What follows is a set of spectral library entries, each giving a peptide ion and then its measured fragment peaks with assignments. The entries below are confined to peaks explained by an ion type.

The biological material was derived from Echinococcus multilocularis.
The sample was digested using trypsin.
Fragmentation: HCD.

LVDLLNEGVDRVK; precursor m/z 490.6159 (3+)
    102.055 (5%) [Imm-E]
    129.102 (13%) [y1-H2O]
    130.086 (8%) [y1-NH3]
    147.113 (14%) [y1]
    185.165 (100%) [a2]
    213.160 (19%) [b2]
    328.187 (9%) [b3]
    342.203 (5%) [internal-DLL]
    357.177 (3%) [internal-LNE]
    402.283 (8%) [y3]
    515.286 (3%) [y9 2+]
    517.309 (5%) [y4]
    616.379 (5%) [y5]
    629.340 (3%) [y11 2+]
    673.399 (21%) [y6]
    802.438 (11%) [y7]
    899.463 (6%) [y8-NH3]
    916.485 (21%) [y8]
    1029.570 (4%) [y9]
Certainty: 0.99

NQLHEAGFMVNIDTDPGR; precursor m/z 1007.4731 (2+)
    175.119 (15%) [y1]
    223.157 (3%) [internal-LH-CO]
    226.082 (5%) [b2-NH3]
    243.109 (20%) [b2]
    249.099 (3%) [internal-HE-H2O]
    251.151 (5%) [internal-LH]
    267.110 (5%) [internal-HE]
    311.181 (3%) [y3-H2O]
    312.167 (6%) [y3-NH3]
    329.193 (100%) [y3]
    356.193 (11%) [b3]
    465.256 (5%) [a4]
    476.223 (2%) [b4-NH3]
    493.247 (9%) [b4]
    545.267 (8%) [y5]
    594.299 (4%) [a5]
    605.268 (3%) [b5-NH3]
    622.294 (14%) [b5]
    660.301 (3%) [y6]
    665.337 (4%) [a6]
    676.309 (3%) [b6-NH3]
    693.332 (6%) [b6]
    750.351 (3%) [b7]
    829.874 (5%) [y15 2+]
    886.410 (2%) [y16 2+]
    887.417 (3%) [y8]
    897.411 (4%) [b8]
    986.493 (3%) [y9]
    1117.529 (6%) [y10]
    1264.604 (3%) [y11]
    1321.610 (8%) [y12]
    1392.659 (17%) [y13]
    1521.682 (10%) [y14]
    1658.729 (3%) [y15]
    1685.749 (3%) [b15]
Certainty: 0.99